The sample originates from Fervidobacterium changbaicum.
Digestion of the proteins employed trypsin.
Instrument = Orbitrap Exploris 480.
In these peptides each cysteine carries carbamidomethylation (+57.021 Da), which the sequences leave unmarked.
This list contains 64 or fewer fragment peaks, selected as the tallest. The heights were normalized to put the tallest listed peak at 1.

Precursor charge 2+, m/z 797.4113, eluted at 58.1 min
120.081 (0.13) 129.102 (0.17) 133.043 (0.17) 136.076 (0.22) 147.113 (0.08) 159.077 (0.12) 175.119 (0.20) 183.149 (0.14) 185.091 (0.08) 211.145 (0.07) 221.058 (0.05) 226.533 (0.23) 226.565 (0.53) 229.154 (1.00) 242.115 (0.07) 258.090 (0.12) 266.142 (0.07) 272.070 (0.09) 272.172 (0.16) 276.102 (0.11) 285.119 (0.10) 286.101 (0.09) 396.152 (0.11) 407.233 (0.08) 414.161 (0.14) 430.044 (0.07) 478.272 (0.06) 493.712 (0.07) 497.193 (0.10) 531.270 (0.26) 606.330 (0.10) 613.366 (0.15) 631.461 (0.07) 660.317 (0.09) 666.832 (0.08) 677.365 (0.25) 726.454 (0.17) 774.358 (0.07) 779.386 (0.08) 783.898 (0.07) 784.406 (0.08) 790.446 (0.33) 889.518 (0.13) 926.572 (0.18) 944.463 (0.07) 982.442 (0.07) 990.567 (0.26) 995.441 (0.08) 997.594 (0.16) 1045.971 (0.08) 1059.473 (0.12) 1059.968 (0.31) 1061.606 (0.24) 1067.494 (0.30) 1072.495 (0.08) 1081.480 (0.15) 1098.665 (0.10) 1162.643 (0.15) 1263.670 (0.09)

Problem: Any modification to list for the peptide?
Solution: Yes, namely oxidation on M14.

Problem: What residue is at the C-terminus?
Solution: K, lysine.

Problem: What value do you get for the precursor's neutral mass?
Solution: A neutral mass of 1592.808 Da follows from (m/z − 1.00728) × 2.

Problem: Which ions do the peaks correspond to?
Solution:
ion	m/z
y1	147.11
y3	407.23
y4	478.27
y5	606.33
y6	677.37
y7	790.45
y8	889.52
y9	990.57
y10	1061.61
y11	1162.64
y1-H2O	129.10
y6-CH4SO	613.37
y7-CH4SO	726.45
y9-CH4SO	926.57
b5-H2O	414.16

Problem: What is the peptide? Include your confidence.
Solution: {"GDGTTTATVLAQAM[+15.9949]IK": "confident"}

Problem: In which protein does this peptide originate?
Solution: Chaperonin GroEL (groL, A0ABX5QTC8), residues 85 to 100.

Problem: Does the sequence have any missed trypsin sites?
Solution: Missed sites: 0.